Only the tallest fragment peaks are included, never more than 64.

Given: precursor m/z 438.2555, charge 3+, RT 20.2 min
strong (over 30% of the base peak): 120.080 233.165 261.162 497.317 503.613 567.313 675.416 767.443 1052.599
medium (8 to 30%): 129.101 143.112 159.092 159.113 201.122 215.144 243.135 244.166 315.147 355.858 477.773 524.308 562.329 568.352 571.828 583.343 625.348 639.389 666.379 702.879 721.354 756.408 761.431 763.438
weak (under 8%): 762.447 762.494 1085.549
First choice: FLVWQAAPRPK, probability 99%
PTMs: none | Chemical formula: C64H97N17O13 | Theoretical neutral mass: 1311.7452 Da | Precursor mass error: -0.4 ppm | Explained intensity: 48% | Bond coverage: 7 of 10 | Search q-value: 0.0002
Fragment annotation:
244.166,y(2)
497.317,y(4)
568.352,y(5)
639.389,y(6)
767.443,y(7)
1052.599,y(9)
583.343,y(10)(2+)
261.162,b(2)
129.101,y(1)-H2O
233.165,a(2)
120.080,immonium F
159.092,immonium W

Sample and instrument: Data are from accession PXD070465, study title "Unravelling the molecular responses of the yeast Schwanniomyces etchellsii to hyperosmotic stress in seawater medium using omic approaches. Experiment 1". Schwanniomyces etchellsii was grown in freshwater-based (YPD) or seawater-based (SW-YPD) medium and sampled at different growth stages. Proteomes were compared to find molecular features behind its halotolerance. The digestion used trypsin. The peptides were measured on TripleTOF 6600+.